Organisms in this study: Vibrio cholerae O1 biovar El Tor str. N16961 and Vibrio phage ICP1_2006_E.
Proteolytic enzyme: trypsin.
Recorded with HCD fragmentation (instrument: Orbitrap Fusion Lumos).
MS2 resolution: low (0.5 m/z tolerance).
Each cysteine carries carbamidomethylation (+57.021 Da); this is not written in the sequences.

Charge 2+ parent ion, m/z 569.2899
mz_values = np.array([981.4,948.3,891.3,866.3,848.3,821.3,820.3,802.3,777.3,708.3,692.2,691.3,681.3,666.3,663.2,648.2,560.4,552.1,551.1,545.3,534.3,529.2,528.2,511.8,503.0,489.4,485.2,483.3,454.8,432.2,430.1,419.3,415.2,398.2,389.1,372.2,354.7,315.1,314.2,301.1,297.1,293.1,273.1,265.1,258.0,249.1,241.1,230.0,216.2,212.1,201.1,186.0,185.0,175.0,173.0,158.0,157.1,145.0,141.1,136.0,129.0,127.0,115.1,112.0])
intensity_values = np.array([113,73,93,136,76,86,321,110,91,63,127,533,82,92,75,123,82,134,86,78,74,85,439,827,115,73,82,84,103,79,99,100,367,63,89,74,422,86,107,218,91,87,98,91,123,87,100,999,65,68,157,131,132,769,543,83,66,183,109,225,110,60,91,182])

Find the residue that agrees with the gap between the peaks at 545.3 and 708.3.
Delta = 163.0; match: tyrosine (Y) (residue mass 163.1).

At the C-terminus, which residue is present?
The residue is arginine (R).

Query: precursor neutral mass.
1136.565 Da, where the mass equals 2 times (m/z − 1.00728).

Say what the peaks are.
y1 at 175.0, y3 at 432.2, y4 at 545.3, y5 at 708.3, y5 2+ at 354.7, y6 2+ at 419.3, y7 2+ at 454.8, y8 2+ at 483.3, y9 2+ at 511.8, b2 at 173.0, b3 at 230.0, b4 at 301.1, b5 at 430.1, y1-H2O at 157.1, y1-NH3 at 158.0, y2-NH3 at 314.2, y3-NH3 at 415.2, y8-NH3 at 948.3, b3-H2O at 212.1, a2 at 145.0, a4 at 273.1, precursor-H2O 2+ at 560.4, imm. Y at 136.0

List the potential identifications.
DGGAEYLTRR (very high, 99%)

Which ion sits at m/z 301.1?
m/z 301.1 is labelled b4, which refers to the first 4 residues (DGGA), charge 1+.

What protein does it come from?
Putative major head protein (ORF122, F1D1E5, Vibrio phage), residues 230 to 239.

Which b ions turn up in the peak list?
b2, b3, b4 and b5.